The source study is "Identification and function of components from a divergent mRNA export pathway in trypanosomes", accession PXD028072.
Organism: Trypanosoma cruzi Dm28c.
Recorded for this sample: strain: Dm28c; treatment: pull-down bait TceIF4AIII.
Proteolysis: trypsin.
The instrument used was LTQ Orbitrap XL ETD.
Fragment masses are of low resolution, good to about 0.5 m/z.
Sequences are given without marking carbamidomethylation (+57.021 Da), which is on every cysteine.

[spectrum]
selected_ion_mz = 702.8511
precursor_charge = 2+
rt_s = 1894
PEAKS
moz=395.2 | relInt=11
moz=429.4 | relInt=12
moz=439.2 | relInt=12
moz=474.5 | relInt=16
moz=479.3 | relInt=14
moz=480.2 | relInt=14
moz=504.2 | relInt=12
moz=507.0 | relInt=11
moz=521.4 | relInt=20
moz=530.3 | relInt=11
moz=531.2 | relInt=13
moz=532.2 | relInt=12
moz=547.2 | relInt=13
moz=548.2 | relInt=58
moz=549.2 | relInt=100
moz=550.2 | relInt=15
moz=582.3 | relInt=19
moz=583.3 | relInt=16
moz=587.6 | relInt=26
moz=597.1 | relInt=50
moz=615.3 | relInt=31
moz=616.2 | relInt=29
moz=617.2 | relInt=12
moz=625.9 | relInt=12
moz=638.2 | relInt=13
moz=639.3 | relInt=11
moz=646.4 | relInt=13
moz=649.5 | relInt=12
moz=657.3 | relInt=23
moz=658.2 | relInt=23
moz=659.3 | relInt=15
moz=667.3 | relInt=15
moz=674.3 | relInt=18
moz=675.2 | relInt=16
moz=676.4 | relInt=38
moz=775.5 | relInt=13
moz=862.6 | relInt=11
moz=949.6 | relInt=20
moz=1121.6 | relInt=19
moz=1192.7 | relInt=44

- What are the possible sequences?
  IVAGDSSVDSAEVR
P(correct): 99%
Competing matches: -

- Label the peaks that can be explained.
  y4 474.5, y12++ 597.1, y13++ 646.4, y6 676.4, y7 775.5, y8 862.6, y9 949.6, y11 1121.6, y12 1192.7

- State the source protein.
  Exosome component CSL4 (TCDM_08906, V5AR97), residues 40 to 53.

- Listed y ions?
  y4, y6, y7, y8, y9, y11, y12 and y13.